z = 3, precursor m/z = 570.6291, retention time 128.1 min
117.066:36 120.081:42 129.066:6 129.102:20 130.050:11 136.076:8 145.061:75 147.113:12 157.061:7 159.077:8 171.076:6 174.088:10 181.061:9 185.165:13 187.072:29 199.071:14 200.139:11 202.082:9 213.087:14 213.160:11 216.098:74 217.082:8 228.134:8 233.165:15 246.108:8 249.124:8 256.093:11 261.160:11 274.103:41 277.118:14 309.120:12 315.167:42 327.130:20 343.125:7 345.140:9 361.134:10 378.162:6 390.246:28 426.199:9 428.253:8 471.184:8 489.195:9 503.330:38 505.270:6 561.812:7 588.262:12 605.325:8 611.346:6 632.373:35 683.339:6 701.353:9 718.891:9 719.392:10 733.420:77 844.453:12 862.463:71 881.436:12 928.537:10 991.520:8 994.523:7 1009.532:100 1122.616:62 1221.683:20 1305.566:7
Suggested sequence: SGESQVLFETEISRK
Chance of being right: 0.99
Theoretical neutral mass: 1708.8632 Da | Precursor error: +1.3 ppm | Bonds covered: 12 of 14 | Protein match: Heat shock 70 kDa protein 13 (HSPA13, P48723) | Protein positions: 354-368 | Protein's organism: Homo sapiens | Neutral mass: 1708.865 Da | Order taken from the database: S1-G2, S13-R14
Annotation:
ion	m/z
a2	117.07
imm(F)	120.08
y1-18	129.10
b2	145.06
y1	147.11
internal GE-28	159.08
internal VL-28	185.17
internal GE	187.07
internal ES-18	199.07
internal QV-28	200.14
internal VL	213.16
internal SQ	216.10
internal ES	217.08
internal QV	228.13
internal LF-28	233.17
a3	246.11
internal FE-28	249.12
b3-18	256.09
internal LF	261.16
b3	274.10
internal FE	277.12
internal SQV	315.17
internal ESQ-18	327.13
b4-18	343.13
internal ESQ	345.14
b4	361.13
y3	390.25
internal SQVL	428.25
b5-18	471.18
b5	489.20
y4	503.33
y8(2+)	505.27
y9(2+)	561.81
b6	588.26
y10(2+)	611.35
y5	632.37
b7-18	683.34
b7	701.35
y12(2+)	718.89
y12(2+) iso1	719.39
y6	733.42
y7-18	844.45
y7	862.46
y8-18	991.52
y8	1009.53
y9	1122.62
y10	1221.68

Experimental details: The material is from Homo sapiens. Sample details: strain: HEK293T; material: cells; method: Q Exactive, data-dependent MS/MS. Proteins were proteolysed with trypsin. Peptide fragmentation: HCD.